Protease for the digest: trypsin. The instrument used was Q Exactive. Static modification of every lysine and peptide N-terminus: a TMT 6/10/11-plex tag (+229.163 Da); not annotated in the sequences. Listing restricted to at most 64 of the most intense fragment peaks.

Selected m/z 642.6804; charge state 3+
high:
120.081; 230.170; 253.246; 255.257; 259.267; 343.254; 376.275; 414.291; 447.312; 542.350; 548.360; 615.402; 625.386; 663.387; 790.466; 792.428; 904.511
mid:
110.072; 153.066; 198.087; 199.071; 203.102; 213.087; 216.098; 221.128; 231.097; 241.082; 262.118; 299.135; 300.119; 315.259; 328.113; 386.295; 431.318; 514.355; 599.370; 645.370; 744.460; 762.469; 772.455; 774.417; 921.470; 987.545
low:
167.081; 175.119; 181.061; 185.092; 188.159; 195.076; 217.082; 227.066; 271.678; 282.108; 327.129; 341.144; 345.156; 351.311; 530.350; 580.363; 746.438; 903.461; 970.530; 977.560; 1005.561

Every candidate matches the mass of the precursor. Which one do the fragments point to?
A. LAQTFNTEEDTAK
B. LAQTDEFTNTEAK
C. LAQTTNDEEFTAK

(A)
Matching b and y ions: 12 for A, 5 for B and 6 for C.

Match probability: 0.99
Fragment annotation:
mz,ion
120.08,immonium F
198.09,NT-H2O internal
199.07,DT-H2O internal
203.10,TE-CO internal
213.09,TE-H2O internal
216.10,NT internal
217.08,DT internal
230.17,tag ion
231.10,TE internal
262.12,FN internal
315.26,a1
343.25,b1
376.28,y1
386.30,a2
414.29,b2
447.31,y2
514.36,a3
530.35,y3-H2O
542.35,b3
548.36,y3
625.39,b4-H2O
663.39,y4
762.47,a5
772.46,b5-H2O
774.42,y5-H2O
790.47,b5
792.43,y5
903.46,y6-H2O
904.51,b6
921.47,y6
977.56,a7
987.55,b7-H2O
1005.56,b7